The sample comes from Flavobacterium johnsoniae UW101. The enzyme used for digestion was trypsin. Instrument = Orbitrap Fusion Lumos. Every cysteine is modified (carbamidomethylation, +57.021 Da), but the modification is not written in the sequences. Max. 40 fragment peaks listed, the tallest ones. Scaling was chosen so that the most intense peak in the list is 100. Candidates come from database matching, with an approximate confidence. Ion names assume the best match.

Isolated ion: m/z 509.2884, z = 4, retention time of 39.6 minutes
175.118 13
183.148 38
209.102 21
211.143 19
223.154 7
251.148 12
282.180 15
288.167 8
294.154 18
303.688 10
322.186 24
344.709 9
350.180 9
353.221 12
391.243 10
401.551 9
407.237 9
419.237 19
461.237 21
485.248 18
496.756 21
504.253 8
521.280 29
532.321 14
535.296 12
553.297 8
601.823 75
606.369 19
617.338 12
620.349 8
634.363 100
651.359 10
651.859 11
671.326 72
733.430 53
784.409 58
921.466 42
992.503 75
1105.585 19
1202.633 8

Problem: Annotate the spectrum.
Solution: y1 +R = 175.118; y2 +F = 322.186; y3 +Y = 485.248; y4 +W = 671.326; y5 +I = 784.409; y6 +H = 921.466; y6^2+ = 461.237; y7 +A = 992.503; y7^2+ = 496.756; y8 +I = 1105.585; y8^2+ = 553.297; y9 +P = 1202.633; y9^2+ = 601.823; y9^3+ = 401.551; y10^2+ +V = 651.359; b3 +VGH = 294.154; b4 +I = 407.237; b5 +N = 521.280; b6 +L = 634.363; b7 +V = 733.430; b5-NH3 = 504.253; b6-NH3 = 617.338; a6 = 606.369; int(PI-CO) = 183.148; int(AH) = 209.102; int(PI) = 211.143; int(HI-CO) = 223.154; int(HI) = 251.148; int(PIA) = 282.180; int(PIAH) = 419.237; int(PIAHI) = 532.321; y10^2+ M+1 = 651.859

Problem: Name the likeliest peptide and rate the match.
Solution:
#1 VGHINLVVPIAHIWYFR (99%)